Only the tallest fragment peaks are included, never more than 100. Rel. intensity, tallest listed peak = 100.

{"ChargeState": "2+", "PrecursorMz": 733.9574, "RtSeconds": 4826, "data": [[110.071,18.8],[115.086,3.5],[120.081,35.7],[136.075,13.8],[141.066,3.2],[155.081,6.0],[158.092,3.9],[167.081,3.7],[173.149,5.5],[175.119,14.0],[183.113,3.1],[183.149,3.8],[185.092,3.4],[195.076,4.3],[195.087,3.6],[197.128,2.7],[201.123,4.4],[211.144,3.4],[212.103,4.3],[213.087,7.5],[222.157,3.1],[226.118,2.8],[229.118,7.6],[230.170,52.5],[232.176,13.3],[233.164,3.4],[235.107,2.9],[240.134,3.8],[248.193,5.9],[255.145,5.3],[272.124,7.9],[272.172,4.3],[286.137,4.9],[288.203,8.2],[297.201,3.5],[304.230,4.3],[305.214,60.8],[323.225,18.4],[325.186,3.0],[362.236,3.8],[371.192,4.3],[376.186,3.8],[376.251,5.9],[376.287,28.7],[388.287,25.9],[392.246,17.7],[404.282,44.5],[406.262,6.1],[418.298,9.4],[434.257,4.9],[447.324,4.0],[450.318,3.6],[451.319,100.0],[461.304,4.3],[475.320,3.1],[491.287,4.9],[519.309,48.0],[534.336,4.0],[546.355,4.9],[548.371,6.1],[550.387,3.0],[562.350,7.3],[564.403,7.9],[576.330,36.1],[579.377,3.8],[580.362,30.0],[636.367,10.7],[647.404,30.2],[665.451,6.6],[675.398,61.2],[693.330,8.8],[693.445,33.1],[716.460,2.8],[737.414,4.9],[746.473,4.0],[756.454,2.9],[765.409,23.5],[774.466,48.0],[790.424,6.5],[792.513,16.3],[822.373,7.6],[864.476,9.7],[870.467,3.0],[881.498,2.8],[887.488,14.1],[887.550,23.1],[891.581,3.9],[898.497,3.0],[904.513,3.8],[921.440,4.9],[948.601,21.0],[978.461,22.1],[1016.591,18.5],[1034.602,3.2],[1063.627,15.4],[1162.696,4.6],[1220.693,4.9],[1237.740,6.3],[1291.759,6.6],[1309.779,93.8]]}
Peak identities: 451.319 is y1, 580.362 is y2, 693.445 is y3, 792.513 is y4, 891.581 is y5, 948.601 is y6, 1063.627 is y7, 404.282 is b1, 519.309 is b2, 576.330 is b3, 675.398 is b4, 774.466 is b5, 887.550 is b6, 1016.591 is b7, 562.350 is y2-H2O, 756.454 is b5-H2O, 376.287 is a1, 647.404 is a4, 746.473 is a5, 272.124 is internal DGV, 371.192 is internal DGVV, 305.214 is tag ion
Best match: [TMTpro]-VDGVVLEK[TMTpro]
Probability correct: 0.99
Elemental formula: C54[13C]14H117N11[15N]4O19
Matched intensity: 49%
Backbone bonds with an ion: 7 of 7
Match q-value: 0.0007
Source protein: Prostaglandin F2 receptor negative regulator (Ptgfrn, Q9WV91)
Position in protein: 625-632
Measured neutral mass: 1465.900 Da
Order not fixed by the main ion series: none

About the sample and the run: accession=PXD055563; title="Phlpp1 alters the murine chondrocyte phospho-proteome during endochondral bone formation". The biological material was derived from Mus musculus. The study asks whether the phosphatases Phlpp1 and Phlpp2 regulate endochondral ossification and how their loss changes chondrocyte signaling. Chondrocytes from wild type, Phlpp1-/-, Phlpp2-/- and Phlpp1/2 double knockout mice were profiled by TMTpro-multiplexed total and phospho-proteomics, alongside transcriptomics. Sample details: material: chondrocytes; extract: total protein (unenriched); fraction: 04. Protease: trypsin. The measurements were made on Orbitrap Fusion Lumos.